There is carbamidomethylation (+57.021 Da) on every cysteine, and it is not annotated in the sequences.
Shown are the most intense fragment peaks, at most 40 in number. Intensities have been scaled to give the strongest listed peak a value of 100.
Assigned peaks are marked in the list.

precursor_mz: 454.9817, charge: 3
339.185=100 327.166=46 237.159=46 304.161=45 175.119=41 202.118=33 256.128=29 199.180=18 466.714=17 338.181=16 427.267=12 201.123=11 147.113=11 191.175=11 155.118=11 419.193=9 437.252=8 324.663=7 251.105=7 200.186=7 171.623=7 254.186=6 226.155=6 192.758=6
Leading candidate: no peptide assigned

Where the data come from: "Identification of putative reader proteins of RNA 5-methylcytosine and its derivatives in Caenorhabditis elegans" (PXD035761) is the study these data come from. The sample derives from Caenorhabditis elegans. Sample conditions: material: whole worm lysate, RNA bait pulldown; time: gravid adult; medium: NGM plates with E. coli HB101. Protease for the digest: trypsin. Analysis was carried out on Q Exactive. The peak lists were processed by MaxQuant, which moves fragments of known charge to their 1+ m/z.